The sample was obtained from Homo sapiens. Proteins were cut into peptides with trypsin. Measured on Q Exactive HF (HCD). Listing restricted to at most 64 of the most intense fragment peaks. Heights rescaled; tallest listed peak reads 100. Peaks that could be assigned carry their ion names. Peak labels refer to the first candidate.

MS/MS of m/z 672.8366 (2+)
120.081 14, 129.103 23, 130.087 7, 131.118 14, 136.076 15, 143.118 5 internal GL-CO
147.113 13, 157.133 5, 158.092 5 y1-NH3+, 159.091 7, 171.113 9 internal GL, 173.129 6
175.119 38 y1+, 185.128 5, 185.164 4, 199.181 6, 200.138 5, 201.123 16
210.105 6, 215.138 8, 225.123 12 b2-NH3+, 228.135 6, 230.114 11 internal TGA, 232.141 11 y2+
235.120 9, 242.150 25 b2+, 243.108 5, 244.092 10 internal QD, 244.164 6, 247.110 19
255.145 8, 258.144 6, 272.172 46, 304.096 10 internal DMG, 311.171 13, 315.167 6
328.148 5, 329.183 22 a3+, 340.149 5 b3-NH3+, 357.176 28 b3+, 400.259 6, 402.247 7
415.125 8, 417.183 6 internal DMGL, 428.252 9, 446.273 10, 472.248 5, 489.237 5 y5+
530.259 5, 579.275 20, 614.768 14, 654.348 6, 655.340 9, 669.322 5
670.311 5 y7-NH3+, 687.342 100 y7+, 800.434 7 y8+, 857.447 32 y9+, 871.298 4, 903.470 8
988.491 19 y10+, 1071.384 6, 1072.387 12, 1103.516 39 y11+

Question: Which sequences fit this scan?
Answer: LQDMGLPTGAEGR
Probability: 99%